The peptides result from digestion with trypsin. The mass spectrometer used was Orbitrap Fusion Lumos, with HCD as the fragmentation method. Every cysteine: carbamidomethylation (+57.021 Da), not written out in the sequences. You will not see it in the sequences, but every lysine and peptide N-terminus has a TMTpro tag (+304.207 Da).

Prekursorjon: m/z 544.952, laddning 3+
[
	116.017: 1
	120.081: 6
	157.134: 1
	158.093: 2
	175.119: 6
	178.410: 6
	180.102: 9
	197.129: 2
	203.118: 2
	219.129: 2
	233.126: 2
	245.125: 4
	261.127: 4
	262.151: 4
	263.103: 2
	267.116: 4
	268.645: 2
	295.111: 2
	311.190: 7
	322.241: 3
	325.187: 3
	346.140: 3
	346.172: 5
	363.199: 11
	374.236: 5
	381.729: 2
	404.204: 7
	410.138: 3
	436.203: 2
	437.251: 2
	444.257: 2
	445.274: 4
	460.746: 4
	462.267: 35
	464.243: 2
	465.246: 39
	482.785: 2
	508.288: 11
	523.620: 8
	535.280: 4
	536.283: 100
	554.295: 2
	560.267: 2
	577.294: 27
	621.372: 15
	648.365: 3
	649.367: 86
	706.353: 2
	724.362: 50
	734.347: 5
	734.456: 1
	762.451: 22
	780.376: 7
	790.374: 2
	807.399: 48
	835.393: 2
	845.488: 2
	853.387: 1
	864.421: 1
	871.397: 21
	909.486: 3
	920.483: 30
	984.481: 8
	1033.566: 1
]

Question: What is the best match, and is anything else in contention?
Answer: CAIIM(+15.99)FDVTSR
Match probability: 99%
Close rivals: -

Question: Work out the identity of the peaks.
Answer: 120.081 (immonium F); 158.093 (y1-NH3); 175.119 (y1); 245.125 (y2-NH3); 261.127 (int(IM(+15.99))); 262.151 (y2); 263.103 (int(FD)); 267.116 (int(M(+15.99)F-CO)); 295.111 (int(M(+15.99)F)); 346.172 (y3-NH3); 363.199 (y3); 404.204 (y7-CH4SO^2); 410.138 (int(M(+15.99)FD)); 436.203 (y7^2); 437.251 (a1); 444.257 (y4-H2O); 462.267 (y4); 465.246 (b1); 508.288 (a2); 523.620 (parent-CH4SO^3); 536.283 (b2); 560.267 (y5-NH3); 577.294 (y5); 621.372 (a3); 649.367 (b3); 706.353 (y6-H2O); 724.362 (y6); 734.456 (a4); 762.451 (b4); 807.399 (y7-CH4SO); 845.488 (b5-CH4SO); 853.387 (y7-H2O); 871.397 (y7); 909.486 (b5); 920.483 (y8-CH4SO); 984.481 (y8); 1033.566 (y9-CH4SO)